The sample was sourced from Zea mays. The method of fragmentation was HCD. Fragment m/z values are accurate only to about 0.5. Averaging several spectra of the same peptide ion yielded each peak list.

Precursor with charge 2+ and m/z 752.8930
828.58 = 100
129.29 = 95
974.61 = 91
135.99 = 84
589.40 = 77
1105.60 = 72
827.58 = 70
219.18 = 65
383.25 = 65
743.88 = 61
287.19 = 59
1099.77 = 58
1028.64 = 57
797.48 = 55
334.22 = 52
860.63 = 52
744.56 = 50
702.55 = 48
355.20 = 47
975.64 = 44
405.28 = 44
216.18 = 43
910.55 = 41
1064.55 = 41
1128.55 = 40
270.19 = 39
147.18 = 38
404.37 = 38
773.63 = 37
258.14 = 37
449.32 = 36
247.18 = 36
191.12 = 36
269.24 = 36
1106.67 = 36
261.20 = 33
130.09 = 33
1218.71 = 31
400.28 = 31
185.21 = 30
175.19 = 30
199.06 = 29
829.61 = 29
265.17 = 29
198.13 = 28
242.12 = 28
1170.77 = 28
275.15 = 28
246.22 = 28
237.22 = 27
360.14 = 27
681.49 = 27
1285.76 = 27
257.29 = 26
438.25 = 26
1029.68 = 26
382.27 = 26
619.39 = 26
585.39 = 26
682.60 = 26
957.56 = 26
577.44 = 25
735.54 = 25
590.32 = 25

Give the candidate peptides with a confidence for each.
QSALMNSAISNIQK
Estimated confidence: 0.99
Next best: nothing close

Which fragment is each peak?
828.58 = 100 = ?
129.29 = 95 = ?
974.61 = 91 = y9
135.99 = 84 = ?
589.40 = 77 = y5
1105.60 = 72 = y10
827.58 = 70 = ?
219.18 = 65 = ?
383.25 = 65 = b4-NH3
743.88 = 61 = precursor-H2O^2+
287.19 = 59 = b3
1099.77 = 58 = ?
1028.64 = 57 = ?
797.48 = 55 = ?
334.22 = 52 = ?
860.63 = 52 = y8
744.56 = 50 = ?
702.55 = 48 = y6
355.20 = 47 = ?
975.64 = 44 = y9 isotope
405.28 = 44 = ?
216.18 = 43 = b2
910.55 = 41 = ?
1064.55 = 41 = ?
1128.55 = 40 = ?
270.19 = 39 = b3-NH3
147.18 = 38 = y1
404.37 = 38 = ?
773.63 = 37 = y7
258.14 = 37 = ?
449.32 = 36 = ?
247.18 = 36 = ?
191.12 = 36 = ?
269.24 = 36 = b3-H2O
1106.67 = 36 = y10 isotope
261.20 = 33 = ?
130.09 = 33 = ?
1218.71 = 31 = y11
400.28 = 31 = b4
185.21 = 30 = ?
175.19 = 30 = ?
199.06 = 29 = b2-NH3
829.61 = 29 = ?
265.17 = 29 = ?
198.13 = 28 = b2-H2O
242.12 = 28 = ?
1170.77 = 28 = ?
275.15 = 28 = y2
246.22 = 28 = ?
237.22 = 27 = ?
360.14 = 27 = ?
681.49 = 27 = ?
1285.76 = 27 = ?
257.29 = 26 = y2-H2O
438.25 = 26 = ?
1029.68 = 26 = ?
382.27 = 26 = b4-H2O
619.39 = 26 = ?
585.39 = 26 = ?
682.60 = 26 = ?
957.56 = 26 = y9-NH3
577.44 = 25 = ?
735.54 = 25 = ?
590.32 = 25 = y5 isotope

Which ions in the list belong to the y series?
y1, y2, y5, y6, y7, y8, y9, y10 and y11.

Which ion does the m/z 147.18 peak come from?
The ion y1 gives the peak at m/z 147.18; it corresponds to the last residue (K), charge 1+.

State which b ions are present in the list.
b2, b3 and b4.